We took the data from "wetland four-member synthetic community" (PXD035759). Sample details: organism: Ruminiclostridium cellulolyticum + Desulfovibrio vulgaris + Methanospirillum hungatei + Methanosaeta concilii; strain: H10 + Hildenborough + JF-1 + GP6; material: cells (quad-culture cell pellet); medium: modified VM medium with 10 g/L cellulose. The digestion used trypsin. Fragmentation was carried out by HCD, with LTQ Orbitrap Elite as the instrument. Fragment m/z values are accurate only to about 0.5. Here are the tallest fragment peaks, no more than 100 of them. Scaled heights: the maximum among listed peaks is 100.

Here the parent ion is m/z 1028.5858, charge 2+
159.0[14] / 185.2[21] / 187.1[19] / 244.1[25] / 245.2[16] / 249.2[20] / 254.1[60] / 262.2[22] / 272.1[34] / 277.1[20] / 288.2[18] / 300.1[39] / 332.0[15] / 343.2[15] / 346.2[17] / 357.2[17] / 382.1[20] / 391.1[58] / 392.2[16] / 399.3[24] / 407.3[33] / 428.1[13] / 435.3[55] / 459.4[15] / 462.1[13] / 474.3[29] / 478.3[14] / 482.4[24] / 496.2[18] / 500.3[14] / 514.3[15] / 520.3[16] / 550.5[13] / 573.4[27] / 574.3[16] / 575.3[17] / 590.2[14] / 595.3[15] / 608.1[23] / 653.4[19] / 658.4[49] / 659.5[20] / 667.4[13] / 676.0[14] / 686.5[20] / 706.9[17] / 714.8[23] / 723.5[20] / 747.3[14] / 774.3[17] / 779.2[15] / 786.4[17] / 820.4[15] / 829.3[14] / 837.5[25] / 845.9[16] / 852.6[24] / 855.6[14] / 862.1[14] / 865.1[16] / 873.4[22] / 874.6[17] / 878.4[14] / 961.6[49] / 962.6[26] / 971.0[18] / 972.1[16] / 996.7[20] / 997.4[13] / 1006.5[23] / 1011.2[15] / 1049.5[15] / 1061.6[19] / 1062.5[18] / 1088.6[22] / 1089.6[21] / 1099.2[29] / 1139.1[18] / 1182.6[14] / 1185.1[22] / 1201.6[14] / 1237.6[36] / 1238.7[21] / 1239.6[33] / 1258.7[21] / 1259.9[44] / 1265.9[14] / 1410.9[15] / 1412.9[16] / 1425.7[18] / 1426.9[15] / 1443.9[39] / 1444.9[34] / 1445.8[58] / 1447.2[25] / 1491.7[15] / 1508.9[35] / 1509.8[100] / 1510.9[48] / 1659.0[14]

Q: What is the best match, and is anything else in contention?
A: SVIVTLGQGITNGATAVVEVK
Match probability: 0.99
Competing matches: n/a

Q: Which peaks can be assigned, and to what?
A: y4 (474.3); y5 (573.4); y9 (873.4); y11 (1088.6); y12 (1201.6); y13 (1258.7); y15 (1443.9); y16++ (779.2); b2 (187.1); b3 (300.1); b4 (399.3); b5 (500.3); b9 (855.6); b15 (1412.9); y3-H2O (357.2); b5-H2O (482.4); b9-H2O (837.5); a3 (272.1); y15 M+1 (1444.9)